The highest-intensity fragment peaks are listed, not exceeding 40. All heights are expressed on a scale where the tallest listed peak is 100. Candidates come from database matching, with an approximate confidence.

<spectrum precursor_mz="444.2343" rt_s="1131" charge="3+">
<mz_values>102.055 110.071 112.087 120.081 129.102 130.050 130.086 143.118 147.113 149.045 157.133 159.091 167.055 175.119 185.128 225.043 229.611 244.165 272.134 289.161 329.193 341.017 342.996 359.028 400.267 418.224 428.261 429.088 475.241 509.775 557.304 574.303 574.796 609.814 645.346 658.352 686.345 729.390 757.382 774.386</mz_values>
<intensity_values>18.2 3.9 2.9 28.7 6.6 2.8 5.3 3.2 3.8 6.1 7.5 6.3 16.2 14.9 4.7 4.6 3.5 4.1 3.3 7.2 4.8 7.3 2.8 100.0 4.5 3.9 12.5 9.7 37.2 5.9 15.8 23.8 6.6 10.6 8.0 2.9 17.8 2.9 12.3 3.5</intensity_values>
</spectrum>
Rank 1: RATVEEAVWNR
ID confidence: confident, 99%
Alternative assignments: -
Mods: none; Elemental formula: C57H91N19O18; Calculated mass: 1329.6789 Da; Precursor error: +1.6 ppm; Matched intensity: 45%; Bonds covered: 8 of 10; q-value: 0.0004; Organism: Caulobacter vibrioides; Stretches of unproven order: R1-T3
Peak assignments: 102.055 imm(E), 112.087 imm(R-17), 159.091 imm(W), 175.119 y1, 229.611 y3-17^2+, 272.134 y2-17, 289.161 y2, 329.193 b3, 400.267 a4, 428.261 b4, 475.241 y3, 557.304 b5, 574.303 y4, 645.346 y5, 658.352 a6, 686.345 b6, 729.390 a7, 757.382 b7, 774.386 y6

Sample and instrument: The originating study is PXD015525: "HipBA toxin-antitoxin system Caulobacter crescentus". Sample origin: Caulobacter vibrioides NA1000. Cells lysed by pressure disruption, TCA/acetone protein precipitation, Lys-C/trypsin digestion, SCX fractionation, Fe-IMAC phosphopeptide enrichment; nano-LC C18 reversed phase, Q Exactive data-dependent MS/MS, positive mode. Experimental condition: strain: NA1000; material: cells; genotype: wild type; time: exponential phase; medium: PYE; extract: SCX fraction, IMAC phosphopeptide enrichment. Cleaved with trypsin. Spectra from Q Exactive, fragmentation method HCD.